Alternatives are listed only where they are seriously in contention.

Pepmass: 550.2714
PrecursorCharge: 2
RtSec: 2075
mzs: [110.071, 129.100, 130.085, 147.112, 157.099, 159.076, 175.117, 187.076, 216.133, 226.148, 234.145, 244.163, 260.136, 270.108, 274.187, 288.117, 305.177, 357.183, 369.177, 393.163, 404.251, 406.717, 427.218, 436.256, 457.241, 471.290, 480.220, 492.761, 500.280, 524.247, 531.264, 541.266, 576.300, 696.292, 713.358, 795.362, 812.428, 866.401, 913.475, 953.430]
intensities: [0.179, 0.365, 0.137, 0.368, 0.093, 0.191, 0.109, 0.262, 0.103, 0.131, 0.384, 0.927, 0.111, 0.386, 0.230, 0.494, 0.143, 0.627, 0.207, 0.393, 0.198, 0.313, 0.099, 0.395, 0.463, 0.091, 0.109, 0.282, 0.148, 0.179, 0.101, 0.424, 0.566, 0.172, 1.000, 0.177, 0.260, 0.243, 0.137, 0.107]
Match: DATVHGDVASK - 99%
Molecular formula: C45H74N14O18
Precursor error: -2.1 ppm
Explained intensity: 67%
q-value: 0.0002
Taxon: Heligmosomoides polygyrus
Precursor neutral mass: 1098.528 Da
Order not fixed by the main ion series: G6-D7
Ions assigned: 147.112 = y1 | 234.145 = y2 | 404.251 = y4 | 576.300 = y6 | 713.358 = y7 | 357.183 = y7^2+ | 812.428 = y8 | 406.717 = y8^2+ | 913.475 = y9 | 457.241 = y9^2+ | 492.761 = y10^2+ | 288.117 = b3 | 524.247 = b5 | 696.292 = b7 | 795.362 = b8 | 866.401 = b9 | 953.430 = b10 | 130.085 = y1-17 | 216.133 = y2-18 | 270.108 = b3-18 | 369.177 = b4-18 | 159.076 = a2 | 541.266 = parent-18^2+ | 110.071 = immonium H

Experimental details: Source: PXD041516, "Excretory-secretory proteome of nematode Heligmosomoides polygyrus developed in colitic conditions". Biological source: Heligmosomoides polygyrus bakeri. Recorded for this sample: material: excretory-secretory products; time: L4 stage (6 days post infection). Protease: trypsin. Spectra were acquired on LTQ Orbitrap Elite.